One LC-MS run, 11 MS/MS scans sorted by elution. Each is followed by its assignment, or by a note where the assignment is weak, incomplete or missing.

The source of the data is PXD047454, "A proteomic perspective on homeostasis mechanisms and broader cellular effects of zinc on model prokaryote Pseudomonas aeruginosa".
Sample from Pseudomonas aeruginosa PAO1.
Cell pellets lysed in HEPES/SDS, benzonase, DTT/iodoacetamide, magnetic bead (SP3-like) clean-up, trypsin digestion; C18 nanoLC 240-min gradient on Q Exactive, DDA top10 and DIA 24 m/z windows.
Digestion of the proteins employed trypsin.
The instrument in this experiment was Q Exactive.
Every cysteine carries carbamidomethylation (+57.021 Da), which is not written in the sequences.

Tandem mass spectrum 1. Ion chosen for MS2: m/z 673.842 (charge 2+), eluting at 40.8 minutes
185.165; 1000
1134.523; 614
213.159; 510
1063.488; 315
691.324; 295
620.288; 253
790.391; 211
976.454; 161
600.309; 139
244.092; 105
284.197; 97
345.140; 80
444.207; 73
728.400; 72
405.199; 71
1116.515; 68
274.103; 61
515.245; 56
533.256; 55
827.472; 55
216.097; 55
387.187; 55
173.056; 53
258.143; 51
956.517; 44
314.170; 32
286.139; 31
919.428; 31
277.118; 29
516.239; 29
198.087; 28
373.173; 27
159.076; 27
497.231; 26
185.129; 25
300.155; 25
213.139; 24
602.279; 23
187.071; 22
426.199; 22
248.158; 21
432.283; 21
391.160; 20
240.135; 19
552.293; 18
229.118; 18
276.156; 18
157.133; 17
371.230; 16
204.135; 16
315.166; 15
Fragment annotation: 276.156 y2 +EK | 405.199 y3 +E | 533.256 y4 +Q | 620.288 y5 +S | 691.324 y6 +A | 790.391 y7 +V | 919.428 y8 +E | 976.454 y9 +G | 1063.488 y10 +S | 1134.523 y11 +A | 213.159 b2 +VI | 284.197 b3 +A | 371.230 b4 +S | 258.143 y2-H2O | 387.187 y3-H2O | 515.245 y4-H2O | 602.279 y5-H2O | 1116.515 y11-H2O | 185.165 a2 | 157.133 internal IA-CO | 159.076 internal AS | 185.129 internal IA | 187.071 internal GE | 198.087 internal SQ-H2O | 216.097 internal SQ | 229.118 internal EV | 274.103 internal SGE | 286.139 internal GEV | 300.155 internal EVA | 345.140 internal SQE | 373.173 internal SGEV
Putative IDs:
- VIASGEVASQEEK	99%
Share of listed intensity explained: 84%
Organism: Pseudomonas aeruginosa

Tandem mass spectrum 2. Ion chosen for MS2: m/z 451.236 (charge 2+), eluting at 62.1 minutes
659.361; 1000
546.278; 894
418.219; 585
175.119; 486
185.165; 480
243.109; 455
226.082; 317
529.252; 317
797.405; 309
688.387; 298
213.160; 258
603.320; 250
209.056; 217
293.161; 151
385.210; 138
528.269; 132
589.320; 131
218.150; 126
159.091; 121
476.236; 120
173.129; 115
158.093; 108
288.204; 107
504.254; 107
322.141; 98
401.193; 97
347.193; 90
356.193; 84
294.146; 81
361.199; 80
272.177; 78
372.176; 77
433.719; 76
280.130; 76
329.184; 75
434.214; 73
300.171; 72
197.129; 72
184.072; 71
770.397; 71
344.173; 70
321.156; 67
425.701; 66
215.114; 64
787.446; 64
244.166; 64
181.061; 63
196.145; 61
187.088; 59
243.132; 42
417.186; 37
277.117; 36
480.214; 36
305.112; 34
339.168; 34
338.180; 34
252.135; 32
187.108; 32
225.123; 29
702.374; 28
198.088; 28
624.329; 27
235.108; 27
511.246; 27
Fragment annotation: 175.119 y1 +R | 361.199 y2 +W | 418.219 y3 +G | 546.278 y4 +Q | 659.361 y5 +L | 243.109 b2 +NQ | 356.193 b3 +L | 158.093 y1-NH3 | 344.173 y2-NH3 | 401.193 y3-NH3 | 528.269 y4-H2O | 529.252 y4-NH3 | 770.397 y6-NH3 | 226.082 b2-NH3 | 338.180 b3-H2O | 339.168 b3-NH3 | 215.114 a2 | 159.091 imm W
Putative IDs:
- NQLQGWR	99%
Share of listed intensity explained: 52%
Organism: Pseudomonas aeruginosa

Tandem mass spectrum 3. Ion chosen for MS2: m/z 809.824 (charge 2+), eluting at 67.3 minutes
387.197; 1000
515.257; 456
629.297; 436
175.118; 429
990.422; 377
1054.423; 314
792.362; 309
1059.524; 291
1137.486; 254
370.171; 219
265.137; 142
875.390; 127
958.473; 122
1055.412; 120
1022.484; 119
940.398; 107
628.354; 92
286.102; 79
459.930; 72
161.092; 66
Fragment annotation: 175.118 y1 +R | 387.197 y3 +PD | 515.257 y5 +GA | 629.297 y6 +N | 792.362 y7 +Y | 1054.423 y9 +DM[+15.9949] | 370.171 y3-NH3 | 990.422 y9-CH4SO | 1137.486 y10-CH4SO | 286.102 b3-H2O | 161.092 a2
Putative IDs:
- TSDNFDM[+15.9949]YNGAPDR	90%
Share of listed intensity explained: 77%
Organism: Pseudomonas aeruginosa

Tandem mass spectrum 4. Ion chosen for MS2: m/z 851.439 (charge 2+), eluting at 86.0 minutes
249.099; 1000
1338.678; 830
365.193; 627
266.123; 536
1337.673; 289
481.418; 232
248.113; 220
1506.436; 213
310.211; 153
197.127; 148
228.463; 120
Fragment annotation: 1337.673 y12 | 266.123 b2 +QH | 365.193 b3 +V | 248.113 b2-H2O | 249.099 b2-NH3 | 197.127 internal VP | 310.211 internal PVL
Putative IDs:
- QHVPVLVNEDMVGHK	60%
- anything else	40%

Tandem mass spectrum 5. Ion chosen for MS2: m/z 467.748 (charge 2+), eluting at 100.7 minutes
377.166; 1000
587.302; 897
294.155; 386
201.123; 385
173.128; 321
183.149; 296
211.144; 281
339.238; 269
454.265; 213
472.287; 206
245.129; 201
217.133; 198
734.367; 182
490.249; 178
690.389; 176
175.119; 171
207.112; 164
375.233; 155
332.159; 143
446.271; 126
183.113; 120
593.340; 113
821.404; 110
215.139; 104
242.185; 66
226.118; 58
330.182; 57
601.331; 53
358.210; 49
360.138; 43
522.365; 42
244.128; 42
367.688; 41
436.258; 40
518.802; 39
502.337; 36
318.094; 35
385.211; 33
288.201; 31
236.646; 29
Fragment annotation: 377.166 y3 +KDD | 490.249 y4 +I | 587.302 y5 +P | 294.155 y5(2+) | 734.367 y6 +F | 367.688 y6(2+) | 821.404 y7 +S | 201.123 b2 +IS | 360.138 y3-NH3 | 183.113 b2-H2O | 330.182 b3-H2O | 173.128 a2 | 183.149 internal PI-CO | 211.144 internal PI | 217.133 internal FP-CO | 242.185 internal IK | 244.128 internal KD | 245.129 internal FP | 332.159 internal SFP | 339.238 internal PIK | 358.210 internal FPI | 454.265 internal PIKD
Putative IDs:
- ISFPIKDD	99%
Share of listed intensity explained: 77%
Organism: Pseudomonas aeruginosa

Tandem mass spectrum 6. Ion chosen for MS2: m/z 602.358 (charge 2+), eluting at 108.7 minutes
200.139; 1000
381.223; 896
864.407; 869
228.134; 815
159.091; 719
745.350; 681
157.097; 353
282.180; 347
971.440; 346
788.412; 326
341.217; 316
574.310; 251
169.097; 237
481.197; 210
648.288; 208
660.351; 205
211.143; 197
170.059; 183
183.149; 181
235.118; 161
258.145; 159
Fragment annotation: 381.223 y3 +PHK | 169.097 b2 +AP | 282.180 b3 +L
Putative IDs:
- APLVSEIIPHK	90%
Share of listed intensity explained: 17%
Organism: Pseudomonas aeruginosa

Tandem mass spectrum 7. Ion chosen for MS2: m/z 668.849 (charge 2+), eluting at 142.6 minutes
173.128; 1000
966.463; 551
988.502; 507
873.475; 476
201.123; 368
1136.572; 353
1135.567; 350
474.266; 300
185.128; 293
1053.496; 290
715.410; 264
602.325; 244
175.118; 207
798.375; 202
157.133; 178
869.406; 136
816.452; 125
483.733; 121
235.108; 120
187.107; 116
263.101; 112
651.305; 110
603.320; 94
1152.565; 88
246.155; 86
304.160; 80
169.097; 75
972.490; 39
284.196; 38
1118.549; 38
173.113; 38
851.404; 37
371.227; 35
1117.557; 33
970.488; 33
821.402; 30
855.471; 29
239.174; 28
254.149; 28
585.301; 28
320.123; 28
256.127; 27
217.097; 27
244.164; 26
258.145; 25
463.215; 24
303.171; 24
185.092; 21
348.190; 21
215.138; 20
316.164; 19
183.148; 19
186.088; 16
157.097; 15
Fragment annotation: 175.118 y1 +R | 246.155 y2 +A | 651.305 y5 +FEE | 798.375 y6 +F | 869.406 y7 +A | 966.463 y8 +P | 483.733 y8(2+) | 1053.496 y9 +S | 1152.565 y10 +V | 185.128 b2 +LA | 284.196 b3 +V | 371.227 b4 +S | 851.404 y7-H2O | 157.133 a2 | 256.127 internal SPA | 258.145 internal AVS | 316.164 internal PAF
Putative IDs:
- LAVSPAFFEEAR	99%
Share of listed intensity explained: 32%
Organism: Pseudomonas aeruginosa
Probable co-eluting peptide: SLFDGTLQGIER [z=2] - 201.123 b2 | 304.160 y2 | 348.190 b3 | 463.215 b4 | 474.266 y4 | 602.325 y5 | 715.410 y6 | 816.452 y7 | 873.475 y8 | 988.502 y9 | 1135.567 y10

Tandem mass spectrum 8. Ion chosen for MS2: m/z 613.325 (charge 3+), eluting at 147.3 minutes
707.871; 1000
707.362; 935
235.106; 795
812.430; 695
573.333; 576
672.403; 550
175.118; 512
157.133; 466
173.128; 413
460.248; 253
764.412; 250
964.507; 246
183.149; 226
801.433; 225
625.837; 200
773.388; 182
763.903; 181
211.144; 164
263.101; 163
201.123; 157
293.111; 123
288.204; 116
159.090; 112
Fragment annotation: 175.118 y1 +R | 288.204 y2 +I | 625.837 y10(2+) | 707.362 y11(2+) +Y | 763.903 y12(2+) +L | 812.430 y13(2+) +P | 159.090 imm W
Putative IDs:
- VDPLYAWRPTSTYIR	90%
Share of listed intensity explained: 32%
Organism: Pseudomonas aeruginosa
Probable co-eluting peptide: DFYEVLGVER [z=2] - 263.101 b2 | 460.248 y4 | 573.333 y5 | 672.403 y6 | 964.507 y8

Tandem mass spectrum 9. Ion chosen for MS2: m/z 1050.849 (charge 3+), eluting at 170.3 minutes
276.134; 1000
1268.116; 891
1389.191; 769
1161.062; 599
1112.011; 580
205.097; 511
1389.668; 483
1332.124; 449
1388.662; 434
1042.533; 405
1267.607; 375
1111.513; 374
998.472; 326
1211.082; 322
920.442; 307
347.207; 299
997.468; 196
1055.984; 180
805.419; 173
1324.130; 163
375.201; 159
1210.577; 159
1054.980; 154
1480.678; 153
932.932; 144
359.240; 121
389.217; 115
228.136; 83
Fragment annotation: 805.419 y7 | 920.442 y8 +D | 1480.678 y13 | 932.932 y16(2+) +ERV | 997.468 y17(2+) +E | 1054.980 y18(2+) +D | 1111.513 y19(2+) +L | 1161.062 y20(2+) +V | 1210.577 y21(2+) +V | 1267.607 y22(2+) +N | 1332.124 y23(2+) +E | 1388.662 y24(2+) +L | 205.097 b2 +FG | 276.134 b3 +A | 375.201 b4 +V | 1324.130 b24(2+) | 347.207 a4 | 228.136 internal GAV | 1112.011 y19(2+) 13C | 1211.082 y21(2+) 13C | 1268.116 y22(2+) 13C
Putative IDs:
- FGAVLENVVLDEERVPNYADDSLTQNSR	99%
Share of listed intensity explained: 76%
Organism: Pseudomonas aeruginosa

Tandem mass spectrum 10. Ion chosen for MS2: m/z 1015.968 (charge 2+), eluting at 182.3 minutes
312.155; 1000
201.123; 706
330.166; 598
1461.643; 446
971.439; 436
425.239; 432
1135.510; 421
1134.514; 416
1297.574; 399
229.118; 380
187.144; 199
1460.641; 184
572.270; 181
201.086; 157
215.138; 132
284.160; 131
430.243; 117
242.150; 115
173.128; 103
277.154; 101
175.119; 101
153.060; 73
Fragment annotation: 572.270 y4 | 971.439 y8 | 1134.514 y9 +Y | 1297.574 y10 +Y | 1460.641 y11 +Y | 229.118 b2 +DL | 330.166 b3 +T | 312.155 b3-H2O | 425.239 b4-H2O | 201.123 a2 | 187.144 internal LT-CO | 215.138 internal LT | 242.150 internal LQ | 1135.510 y9 13C
Putative IDs:
- DLTLQYYYGNLDDFYK	90%
Share of listed intensity explained: 82%
Organism: Pseudomonas aeruginosa

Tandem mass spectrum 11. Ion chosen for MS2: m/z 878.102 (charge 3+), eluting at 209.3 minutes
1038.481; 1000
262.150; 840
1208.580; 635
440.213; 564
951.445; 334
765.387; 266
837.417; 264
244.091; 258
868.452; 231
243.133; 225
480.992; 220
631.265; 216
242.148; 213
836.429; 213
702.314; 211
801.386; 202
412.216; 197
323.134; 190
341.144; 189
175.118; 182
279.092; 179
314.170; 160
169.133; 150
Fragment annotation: 175.118 y1 +R | 262.150 y2 +S | 765.387 y7 | 836.429 y8 +A | 951.445 y9 +D | 1038.481 y10 +S | 1208.580 y12 +GL | 244.091 b2 +EN | 341.144 b3 +P | 440.213 b4 +V | 323.134 b3-H2O | 412.216 a4 | 242.148 internal LAG
Putative IDs:
- ENPVPGM[+15.9949]TLDAVLAGLSDAFAGIDSR	45%
- ENPVPGM[+15.9949]TLDAVLAGLSDAFAGLDSR	45%
Leucine and isoleucine cannot be told apart here.